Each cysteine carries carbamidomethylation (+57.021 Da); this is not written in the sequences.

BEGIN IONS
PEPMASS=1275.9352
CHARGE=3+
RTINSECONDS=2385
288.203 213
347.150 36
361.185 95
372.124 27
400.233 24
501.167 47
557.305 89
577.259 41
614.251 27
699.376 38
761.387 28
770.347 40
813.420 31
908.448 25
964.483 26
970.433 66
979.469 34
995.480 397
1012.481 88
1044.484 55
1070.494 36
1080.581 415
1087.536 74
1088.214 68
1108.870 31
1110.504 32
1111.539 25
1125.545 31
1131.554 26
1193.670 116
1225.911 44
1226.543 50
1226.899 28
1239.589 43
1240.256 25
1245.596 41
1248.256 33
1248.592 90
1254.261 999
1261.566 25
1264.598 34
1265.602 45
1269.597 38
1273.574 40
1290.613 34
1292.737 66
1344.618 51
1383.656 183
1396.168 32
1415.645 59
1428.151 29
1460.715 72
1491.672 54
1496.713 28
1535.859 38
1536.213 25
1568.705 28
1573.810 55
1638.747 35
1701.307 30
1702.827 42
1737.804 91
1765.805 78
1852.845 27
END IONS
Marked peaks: 361.185 y_3+, 372.124 b_3-NH3+, 501.167 b_4-NH3+, 577.259 y_5+, 614.251 b_5-NH3+, 761.387 y_7+, 770.347 b_6-NH3+, 908.448 y_8+, 970.433 b_8-NH3+, 995.480 y_9+, 1110.504 y_10+, 1125.545 y_20++, 1273.574 y_11+, 1290.613 y_24++, 1344.618 y_12+, 1491.672 y_13+, 1568.705 b_28++, 1638.747 y_14+, 1737.804 y_15+, 1852.845 y_16+
Possible sequences:
* QMEEIRAEQMASATAGLRDVFFAYDSFAISEEGR (very likely)
PTMs: none; Backbone bonds with an ion: 15 of 33; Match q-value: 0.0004; Protein: Peptidoglycan-associated protein (pal, A0A0K2GHI3); Residues: 121-154; Species: Nitrospira moscoviensis; Observed mass: 3824.784 Da

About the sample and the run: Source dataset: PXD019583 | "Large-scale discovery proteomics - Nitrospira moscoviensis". Biological source: Nitrospira moscoviensis. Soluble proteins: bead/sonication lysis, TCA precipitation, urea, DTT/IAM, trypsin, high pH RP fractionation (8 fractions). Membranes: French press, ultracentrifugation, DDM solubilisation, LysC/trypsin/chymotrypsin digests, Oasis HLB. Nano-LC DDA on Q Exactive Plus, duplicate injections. Recorded for this sample: strain: M-1; genome: NZ_CP011801.1; material: cells; medium: NOB mineral salts medium with nitrite; setting: membrane bioreactor, steady state; extract: membrane protein fraction (DDM solubilised). The sample was digested using trypsin.